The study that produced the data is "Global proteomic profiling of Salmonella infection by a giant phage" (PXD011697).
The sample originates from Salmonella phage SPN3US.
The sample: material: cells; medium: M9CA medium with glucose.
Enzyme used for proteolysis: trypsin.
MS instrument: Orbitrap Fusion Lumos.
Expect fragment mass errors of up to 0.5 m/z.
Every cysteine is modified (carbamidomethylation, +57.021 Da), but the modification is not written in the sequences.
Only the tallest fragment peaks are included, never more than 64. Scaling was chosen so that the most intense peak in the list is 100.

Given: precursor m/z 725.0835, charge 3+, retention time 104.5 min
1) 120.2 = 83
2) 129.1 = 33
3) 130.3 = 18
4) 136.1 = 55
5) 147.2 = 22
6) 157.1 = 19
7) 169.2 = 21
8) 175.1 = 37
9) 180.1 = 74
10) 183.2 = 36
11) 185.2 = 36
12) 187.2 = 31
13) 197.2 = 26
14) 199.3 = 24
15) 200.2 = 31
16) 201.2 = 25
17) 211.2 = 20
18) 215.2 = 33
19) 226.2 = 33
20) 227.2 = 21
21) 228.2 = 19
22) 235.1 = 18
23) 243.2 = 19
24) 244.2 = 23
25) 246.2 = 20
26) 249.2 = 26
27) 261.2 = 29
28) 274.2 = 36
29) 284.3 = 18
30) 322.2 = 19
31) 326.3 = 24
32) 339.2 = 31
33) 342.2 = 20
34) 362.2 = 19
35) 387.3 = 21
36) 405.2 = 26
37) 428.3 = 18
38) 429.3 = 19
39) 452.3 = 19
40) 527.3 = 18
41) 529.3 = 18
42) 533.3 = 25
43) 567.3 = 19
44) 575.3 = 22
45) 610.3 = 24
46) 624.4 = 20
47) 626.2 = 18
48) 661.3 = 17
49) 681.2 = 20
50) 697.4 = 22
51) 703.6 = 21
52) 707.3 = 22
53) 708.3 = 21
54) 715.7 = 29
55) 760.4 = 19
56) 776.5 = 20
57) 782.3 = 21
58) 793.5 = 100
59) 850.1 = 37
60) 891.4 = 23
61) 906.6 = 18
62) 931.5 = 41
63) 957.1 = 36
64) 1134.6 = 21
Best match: LM[+15.9949]TLLPQLLDKDEFVLLR, probability 99%
PTMs: oxidation on M2
Elemental formula: C100H169N23O28S
Monoisotopic mass: 2172.2228 Da
Precursor error: +2.7 ppm
Residues whose order the peaks leave open: L1-M2, P6-Q7, D10-K11, E13-L17
Peak identities:
immonium F 120.2
y1-H2O 157.1
y1 175.1
b2-H2O 243.2
b2 261.2
b3 362.2
y10++ 624.4
y11++ 681.2
y6 776.5
y13++ 793.5
y14++ 850.1
y7 891.4
y15++ 906.6
y16++ 957.1
y9 1134.6